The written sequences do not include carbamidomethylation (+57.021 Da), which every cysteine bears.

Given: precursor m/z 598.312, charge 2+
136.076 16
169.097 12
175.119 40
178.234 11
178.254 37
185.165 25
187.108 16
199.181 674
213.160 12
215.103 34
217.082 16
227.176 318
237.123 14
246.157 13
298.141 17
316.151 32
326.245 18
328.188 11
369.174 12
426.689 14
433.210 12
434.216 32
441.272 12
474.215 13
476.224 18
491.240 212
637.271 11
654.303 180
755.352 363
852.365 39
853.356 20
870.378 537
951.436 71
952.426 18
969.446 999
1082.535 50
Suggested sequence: LIVDTYGGMAR (high, 99%)
Molecular formula: C52H86N14O16S
Calculated monoisotopic mass: 1194.6067 Da
Matched intensity: 98%
Bonds covered: 9 of 10
Ions assigned: 969.446 = y_9, 199.181 = a_2, 870.378 = y_8, 755.352 = y_7, 227.176 = b_2, 491.240 = y_5, 654.303 = y_6, 951.436 = y_9-18, 1082.535 = y_10, 175.119 = y_1, 852.365 = y_8-18, 215.103 = int. VD, 434.216 = y_4, 316.151 = int. VDT, 185.165 = int. IV-28, 853.356 = y_8-17, 952.426 = y_9-17, 476.224 = y_9-18^2, 326.245 = b_3, 298.141 = int. VDT-18, 136.076 = imm(Y), 187.108 = int. VD-28, 217.082 = int. DT, 426.689 = y_8-18^2, 246.157 = y_2, 474.215 = y_5-17, 369.174 = y_7-18^2, 213.160 = int. IV, 441.272 = b_4, 637.271 = y_6-17, 328.188 = int. IVD

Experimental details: Source species: Moorella thermoacetica ATCC 39073. Sample details: strain: ATCC 39073. Proteins were digested with trypsin. The measurements used Orbitrap Fusion Lumos as the mass spectrometer and HCD for fragmentation.